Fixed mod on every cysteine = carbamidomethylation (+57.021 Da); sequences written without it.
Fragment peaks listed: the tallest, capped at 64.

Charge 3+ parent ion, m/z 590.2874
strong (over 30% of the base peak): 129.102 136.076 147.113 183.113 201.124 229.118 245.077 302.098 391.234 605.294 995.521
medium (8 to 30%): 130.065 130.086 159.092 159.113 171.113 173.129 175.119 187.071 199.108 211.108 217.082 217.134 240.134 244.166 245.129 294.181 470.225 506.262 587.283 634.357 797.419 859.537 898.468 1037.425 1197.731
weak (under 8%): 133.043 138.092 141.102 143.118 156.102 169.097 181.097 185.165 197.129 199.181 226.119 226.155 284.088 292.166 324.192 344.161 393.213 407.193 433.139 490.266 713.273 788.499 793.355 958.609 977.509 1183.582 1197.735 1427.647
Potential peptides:
1. EVLDEGMPTYKDPFK (99%)
Precursor mass error: +0.8 ppm
Explained intensity: 72%
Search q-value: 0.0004
Protein: HSP40, subfamily A (PF3D7_1437900, Q8IL88)
Organism: Plasmodium falciparum
Peak identities: 129.102 y1-H2O, 130.086 y1-NH3, 136.076 immonium Y, 147.113 y1, 171.113 internal-PT-CO, 181.097 internal-PT-H2O, 187.071 internal-EG, 199.108 internal-PT, 201.124 a2, 211.108 b2-H2O, 217.082 internal-DE-CO, 217.134 internal-PF-CO, 229.118 b2, 245.077 internal-DE, 245.129 internal-PF, 284.088 internal-DEG-H2O, 292.166 internal-YK, 294.181 y2, 302.098 internal-DEG, 324.192 b3-H2O, 391.234 y3, 393.213 internal-TYK, 407.193 internal-YKD, 433.139 internal-DEGM, 490.266 internal-PTYK, 506.262 y4, 605.294 internal-PTYKD, 634.357 y5, 797.419 y6, 898.468 y7, 977.509 y8-H2O, 995.521 y8, 1183.582 y10, 1427.647 y12

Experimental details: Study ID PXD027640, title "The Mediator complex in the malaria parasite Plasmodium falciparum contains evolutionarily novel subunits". The sample was prepared from Plasmodium falciparum 3D7. The study asks whether Plasmodium falciparum has a Mediator complex. It identifies interaction partners of the conserved Mediator subunit PfMed31 by co-immunoprecipitation of HA-tagged PfMed31 from parasites, followed by mass spectrometry. Only one pull-down run is deposited. Co-immunoprecipitation of HA-tagged PfMed31 from P. falciparum 3D7 parasites; bound proteins analysed by LC-MS/MS on a Q Exactive. Experimental condition: strain: 3D7; genotype: PfMed31 HA-tagged; treatment: bait: PfMed31-HA. Proteins were digested with trypsin. The mass spectrometer used for acquisition was Q Exactive.